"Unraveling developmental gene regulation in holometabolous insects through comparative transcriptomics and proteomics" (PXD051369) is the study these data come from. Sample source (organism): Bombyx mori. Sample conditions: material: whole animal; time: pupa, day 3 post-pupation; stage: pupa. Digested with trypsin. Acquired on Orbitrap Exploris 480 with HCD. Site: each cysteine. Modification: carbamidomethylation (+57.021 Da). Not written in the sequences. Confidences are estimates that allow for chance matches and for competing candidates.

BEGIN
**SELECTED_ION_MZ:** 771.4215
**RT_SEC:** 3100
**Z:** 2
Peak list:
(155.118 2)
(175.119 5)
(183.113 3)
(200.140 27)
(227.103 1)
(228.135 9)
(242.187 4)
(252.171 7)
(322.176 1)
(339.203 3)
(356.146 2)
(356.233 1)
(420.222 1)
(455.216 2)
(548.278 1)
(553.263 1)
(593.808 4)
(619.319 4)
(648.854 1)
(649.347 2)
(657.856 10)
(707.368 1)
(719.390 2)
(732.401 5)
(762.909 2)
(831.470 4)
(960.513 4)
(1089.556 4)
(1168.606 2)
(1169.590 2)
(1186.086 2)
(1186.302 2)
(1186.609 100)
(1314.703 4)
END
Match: NLKPEEVIAQSGTR [0.99]
Modified residues: none; Chemical formula: C65H112N20O23; Theoretical neutral mass: 1540.8209 Da; Precursor error: +4.9 ppm; Share of listed intensity explained: 91%; Cleavages seen: 10 of 13; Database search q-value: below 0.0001; Protein: Dolichyl-diphosphooligosaccharide--protein glycosyltransferase subunit 2 (A0A8R2AKK8); Observed mass: 1540.828 Da; Order not shown by the fragments: N1-L2, S11-T13
Peak identities: 175.119 = y1, 200.140 = a2, 227.103 = internal PE, 228.135 = b2, 242.187 = internal LK, 339.203 = b3-NH3, 356.146 = internal PEE, 356.233 = b3, 420.222 = y4, 455.216 = internal PEEV, 548.278 = y5, 593.808 = y11++, 619.319 = y6, 648.854 = y12-H2O++, 649.347 = y12-NH3++, 657.856 = y12++, 732.401 = y7, 762.909 = precursor-NH3++, 831.470 = y8, 960.513 = y9, 1089.556 = y10, 1168.606 = y11-H2O, 1169.590 = y11-NH3, 1186.609 = y11, 1314.703 = y12